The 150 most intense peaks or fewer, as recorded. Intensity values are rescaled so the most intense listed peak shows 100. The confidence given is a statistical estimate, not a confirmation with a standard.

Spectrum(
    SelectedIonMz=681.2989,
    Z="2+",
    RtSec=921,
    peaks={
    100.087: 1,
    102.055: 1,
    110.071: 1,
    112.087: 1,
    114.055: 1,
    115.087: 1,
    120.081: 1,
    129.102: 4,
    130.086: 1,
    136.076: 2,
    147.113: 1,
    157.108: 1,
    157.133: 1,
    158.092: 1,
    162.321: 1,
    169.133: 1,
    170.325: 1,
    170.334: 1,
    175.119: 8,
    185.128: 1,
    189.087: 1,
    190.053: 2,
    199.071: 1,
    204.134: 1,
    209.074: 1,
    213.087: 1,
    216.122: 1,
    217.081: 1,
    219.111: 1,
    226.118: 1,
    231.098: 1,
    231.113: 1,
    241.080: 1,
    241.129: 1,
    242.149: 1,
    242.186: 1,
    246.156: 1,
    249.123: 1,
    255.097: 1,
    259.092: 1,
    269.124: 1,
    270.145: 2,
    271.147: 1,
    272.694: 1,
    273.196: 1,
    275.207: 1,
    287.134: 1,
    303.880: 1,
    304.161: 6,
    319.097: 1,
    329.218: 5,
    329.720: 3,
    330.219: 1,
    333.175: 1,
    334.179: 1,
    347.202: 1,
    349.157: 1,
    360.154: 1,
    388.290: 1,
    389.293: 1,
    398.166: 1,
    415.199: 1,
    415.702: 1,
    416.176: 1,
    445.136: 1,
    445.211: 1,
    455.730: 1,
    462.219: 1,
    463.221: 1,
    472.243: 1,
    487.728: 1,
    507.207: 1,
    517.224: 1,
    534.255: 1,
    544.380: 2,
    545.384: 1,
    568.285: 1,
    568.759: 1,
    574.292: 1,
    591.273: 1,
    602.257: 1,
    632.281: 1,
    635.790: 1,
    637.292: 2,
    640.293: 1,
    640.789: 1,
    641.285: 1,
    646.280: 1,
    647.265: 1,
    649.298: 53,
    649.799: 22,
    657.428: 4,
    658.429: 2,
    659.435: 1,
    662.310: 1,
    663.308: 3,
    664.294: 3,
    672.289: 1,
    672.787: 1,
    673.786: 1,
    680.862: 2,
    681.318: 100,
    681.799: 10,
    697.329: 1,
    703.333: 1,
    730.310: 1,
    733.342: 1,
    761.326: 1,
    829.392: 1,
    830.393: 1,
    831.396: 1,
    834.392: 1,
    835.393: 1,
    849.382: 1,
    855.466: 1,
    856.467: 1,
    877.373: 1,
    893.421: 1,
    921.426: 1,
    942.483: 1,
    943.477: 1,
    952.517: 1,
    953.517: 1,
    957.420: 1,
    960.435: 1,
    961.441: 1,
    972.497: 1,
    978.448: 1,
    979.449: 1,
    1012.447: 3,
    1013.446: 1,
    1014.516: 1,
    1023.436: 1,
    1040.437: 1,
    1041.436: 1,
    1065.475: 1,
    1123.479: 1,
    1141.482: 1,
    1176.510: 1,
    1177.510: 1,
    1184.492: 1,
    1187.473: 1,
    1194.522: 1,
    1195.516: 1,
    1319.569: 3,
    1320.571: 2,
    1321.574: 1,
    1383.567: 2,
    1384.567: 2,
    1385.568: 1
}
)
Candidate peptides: {"SGNEGREFYM[+15.9949]R": "90%"}
Mass error: +0.2 ppm
Explained intensity: 33%
Cleavages seen: 6 of 10
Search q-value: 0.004
Source protein: Fibulin-5 (FBLN5, Q9UBX5)
Protein positions: 385-395
Species: Homo sapiens
Measured neutral mass: 1360.583 Da
Residues the ladder does not order: S1-E4, G5-R6
Interpreted peaks:
175.12 → y1
632.28 → y4
761.33 → y5
487.73 → y7 2+
730.31 → b7
877.37 → b8
1040.44 → b9
1187.47 → b10
157.11 → y1-H2O
158.09 → y1-NH3
568.29 → y4-CH4SO
697.33 → y5-CH4SO
957.42 → y7-NH3
455.73 → y7-CH4SO 2+
1123.48 → b10-CH4SO
849.38 → a8
1012.45 → a9
649.30 → precursor-CH4SO 2+
672.29 → precursor-H2O 2+
102.06 → E immonium
112.09 → R-NH3 immonium
120.08 → F immonium
136.08 → Y immonium
649.80 → precursor-CH4SO 2+ M+1
672.79 → precursor-H2O 2+ M+1
1013.45 → a9 M+1
1041.44 → b9 M+1

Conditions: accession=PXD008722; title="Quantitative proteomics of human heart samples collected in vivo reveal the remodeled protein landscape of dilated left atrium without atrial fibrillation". organism=Homo sapiens. Recorded for this sample: material: right atrium biopsy; clinical group: mitral valve regurgitation; fraction: 4. The digest was prepared with trypsin. Measured on Q Exactive (HCD).